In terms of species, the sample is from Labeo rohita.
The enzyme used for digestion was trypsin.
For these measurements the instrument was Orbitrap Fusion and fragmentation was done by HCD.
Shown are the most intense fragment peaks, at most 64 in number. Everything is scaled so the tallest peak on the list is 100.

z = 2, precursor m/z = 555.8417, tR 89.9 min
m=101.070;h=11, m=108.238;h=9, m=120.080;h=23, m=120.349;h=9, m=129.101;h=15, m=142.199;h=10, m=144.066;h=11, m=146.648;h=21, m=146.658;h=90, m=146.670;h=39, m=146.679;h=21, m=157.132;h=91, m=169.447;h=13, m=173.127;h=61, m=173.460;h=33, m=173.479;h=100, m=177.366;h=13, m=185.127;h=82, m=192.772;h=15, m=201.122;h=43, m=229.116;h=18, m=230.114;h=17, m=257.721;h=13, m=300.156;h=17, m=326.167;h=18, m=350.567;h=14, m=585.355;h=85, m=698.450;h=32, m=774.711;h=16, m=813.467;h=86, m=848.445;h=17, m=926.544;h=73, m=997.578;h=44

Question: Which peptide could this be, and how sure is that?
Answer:
  LALDLPDLIK (prob. 0.99)

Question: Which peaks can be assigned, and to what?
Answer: 585.355 is y5, 698.450 is y6, 813.467 is y7, 926.544 is y8, 997.578 is y9, 185.127 is b2, 129.101 is y1-H2O, 157.132 is a2, 201.122 is internal LD-CO, 229.116 is internal LD, 326.167 is internal DLP

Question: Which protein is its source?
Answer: Poly(ADP-ribose) glycohydrolase-like protein (ROHU_021535, A0A498N0P8), residues 312 to 321.

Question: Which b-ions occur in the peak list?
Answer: b2.

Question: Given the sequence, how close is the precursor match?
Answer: From the calculated m/z, 555.8421, an error of -0.7 ppm follows.